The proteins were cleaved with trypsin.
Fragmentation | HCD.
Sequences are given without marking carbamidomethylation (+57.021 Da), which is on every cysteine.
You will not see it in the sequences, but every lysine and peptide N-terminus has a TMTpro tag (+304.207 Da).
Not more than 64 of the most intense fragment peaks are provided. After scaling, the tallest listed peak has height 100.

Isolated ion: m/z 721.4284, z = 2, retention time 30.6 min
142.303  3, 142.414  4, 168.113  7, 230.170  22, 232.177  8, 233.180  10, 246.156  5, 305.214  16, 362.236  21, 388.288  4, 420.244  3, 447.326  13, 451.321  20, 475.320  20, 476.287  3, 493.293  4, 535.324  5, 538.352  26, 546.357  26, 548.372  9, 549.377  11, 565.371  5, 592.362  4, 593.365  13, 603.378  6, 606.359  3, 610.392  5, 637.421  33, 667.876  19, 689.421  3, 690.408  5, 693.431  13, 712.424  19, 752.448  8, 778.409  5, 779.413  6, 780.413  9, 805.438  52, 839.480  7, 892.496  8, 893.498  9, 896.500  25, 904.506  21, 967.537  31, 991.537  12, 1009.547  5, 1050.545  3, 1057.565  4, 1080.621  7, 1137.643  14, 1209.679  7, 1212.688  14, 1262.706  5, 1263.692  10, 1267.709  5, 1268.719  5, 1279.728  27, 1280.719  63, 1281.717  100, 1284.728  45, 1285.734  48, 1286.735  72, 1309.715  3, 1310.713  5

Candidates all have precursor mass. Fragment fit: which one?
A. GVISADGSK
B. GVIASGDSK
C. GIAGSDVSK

C.

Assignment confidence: 0.99
Explained peaks:
451.321: y(1)
538.352: y(2)
637.421: y(3)
752.448: y(4)
839.480: y(5)
420.244: y(5)++
896.500: y(6)
967.537: y(7)
1080.621: y(8)
362.236: b(1)
475.320: b(2)
546.357: b(3)
603.378: b(4)
690.408: b(5)
805.438: b(6)
904.506: b(7)
991.537: b(8)
447.326: a(2)
712.424: precursor-H2O++
305.214: intact tag